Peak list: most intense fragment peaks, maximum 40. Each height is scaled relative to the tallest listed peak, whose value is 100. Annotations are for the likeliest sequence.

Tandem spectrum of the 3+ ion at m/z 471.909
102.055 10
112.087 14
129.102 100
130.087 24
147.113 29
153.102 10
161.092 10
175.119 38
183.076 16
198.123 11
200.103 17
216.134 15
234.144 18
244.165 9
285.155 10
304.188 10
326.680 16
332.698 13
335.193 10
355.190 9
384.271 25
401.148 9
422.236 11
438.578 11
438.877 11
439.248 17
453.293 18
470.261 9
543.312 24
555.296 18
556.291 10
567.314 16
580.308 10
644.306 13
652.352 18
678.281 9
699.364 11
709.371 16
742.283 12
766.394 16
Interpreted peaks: 112.087 -> Imm-R-NH3; 175.119 -> y1+; 304.188 -> b6-H3PO4++; 326.680 -> y6++; 332.698 -> b7-H3PO4++; 355.190 -> y7++; 384.271 -> b3+; 439.248 -> precursor-H3PO4+++; 453.293 -> b4-H3PO4+; 555.296 -> y5+; 556.291 -> y5+ isotope; 652.352 -> y6+; 709.371 -> y7+; 766.394 -> y8+
Peptide call: RVKS[+79.9663]PGGPGSHVR - confident
PTMs: phosphorylation on S4
Chemical formula: C56H97N22O19P
Monoisotopic mass: 1412.7038 Da
Share of listed intensity explained: 35%
Taxon: Homo sapiens
Measured neutral mass: 1412.705 Da
Residues whose order the peaks leave open: R1-K3, S4-P5, G9-V12

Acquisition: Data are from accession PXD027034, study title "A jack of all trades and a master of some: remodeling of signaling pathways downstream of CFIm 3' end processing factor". Sample species: Homo sapiens. These spectra were measured on Q Exactive HF.